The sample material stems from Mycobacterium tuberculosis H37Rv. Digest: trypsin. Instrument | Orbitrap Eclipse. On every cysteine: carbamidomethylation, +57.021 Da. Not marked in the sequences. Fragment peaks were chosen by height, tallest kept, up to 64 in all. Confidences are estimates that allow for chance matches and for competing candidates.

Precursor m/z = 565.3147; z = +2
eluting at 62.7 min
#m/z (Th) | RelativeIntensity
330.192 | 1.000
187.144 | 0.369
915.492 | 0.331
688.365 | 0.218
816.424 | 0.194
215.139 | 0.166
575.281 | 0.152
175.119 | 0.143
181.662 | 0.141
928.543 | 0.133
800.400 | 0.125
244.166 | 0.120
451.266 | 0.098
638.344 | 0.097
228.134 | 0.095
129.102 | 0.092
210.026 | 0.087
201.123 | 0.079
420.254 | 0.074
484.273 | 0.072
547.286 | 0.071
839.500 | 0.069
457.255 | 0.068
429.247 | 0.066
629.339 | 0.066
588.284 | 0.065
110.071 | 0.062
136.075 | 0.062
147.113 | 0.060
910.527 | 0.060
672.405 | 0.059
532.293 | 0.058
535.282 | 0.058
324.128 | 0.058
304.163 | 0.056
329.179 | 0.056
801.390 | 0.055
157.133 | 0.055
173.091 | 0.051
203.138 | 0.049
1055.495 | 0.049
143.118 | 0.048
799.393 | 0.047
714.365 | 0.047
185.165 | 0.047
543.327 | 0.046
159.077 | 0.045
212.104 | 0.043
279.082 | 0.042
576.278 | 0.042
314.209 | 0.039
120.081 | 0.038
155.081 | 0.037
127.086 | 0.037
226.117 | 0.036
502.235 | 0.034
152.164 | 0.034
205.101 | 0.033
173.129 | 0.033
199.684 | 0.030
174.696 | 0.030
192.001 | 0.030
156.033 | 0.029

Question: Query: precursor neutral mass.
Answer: Subtract 1.00728 from the m/z and multiply the result by 2: 1128.615 Da.

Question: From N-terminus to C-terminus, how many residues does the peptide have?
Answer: The peptide has 10 residues.

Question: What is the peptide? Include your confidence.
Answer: TIVQLAAEER, probability 99%

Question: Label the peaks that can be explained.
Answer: 175.119 [y1]; 304.163 [y2]; 575.281 [y5]; 688.365 [y6]; 816.424 [y7]; 915.492 [y8]; 215.139 [b2]; 314.209 [b3]; 799.393 [y7-NH3]; 187.144 [a2]

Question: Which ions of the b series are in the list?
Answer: b2 and b3.